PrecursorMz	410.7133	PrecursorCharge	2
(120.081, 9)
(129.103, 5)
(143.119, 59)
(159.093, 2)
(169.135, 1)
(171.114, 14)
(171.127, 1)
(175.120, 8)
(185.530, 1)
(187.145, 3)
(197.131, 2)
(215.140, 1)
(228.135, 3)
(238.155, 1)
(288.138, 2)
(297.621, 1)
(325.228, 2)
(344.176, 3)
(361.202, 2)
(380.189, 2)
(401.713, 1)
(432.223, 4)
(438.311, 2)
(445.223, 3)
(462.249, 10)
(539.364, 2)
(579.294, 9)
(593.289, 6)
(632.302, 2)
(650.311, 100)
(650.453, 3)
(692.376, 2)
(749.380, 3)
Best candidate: AVGMTWR
Conf.: 99%
Theoretical neutral mass: 819.4061 Da; Explained intensity: 80%; From protein: MBL fold metallo-hydrolase (C3Y92_11160, A0A4P6HR63); Residues: 152-158; Order taken from the database: none
Assignments: a2 at 143.119, imm W at 159.093, b2 at 171.114, y1 at 175.120, b3 at 228.135, int TW at 288.138, y2-17 at 344.176, y2 at 361.202, y3-17 at 445.223, y3 at 462.249, y4 at 593.289, y5-18 at 632.302, y5 at 650.311, y6 at 749.380

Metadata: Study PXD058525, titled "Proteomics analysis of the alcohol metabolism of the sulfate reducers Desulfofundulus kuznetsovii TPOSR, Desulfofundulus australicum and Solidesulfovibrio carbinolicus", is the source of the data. Digestion: trypsin. The instrument in this experiment was Orbitrap Exploris 480; ions were fragmented by HCD.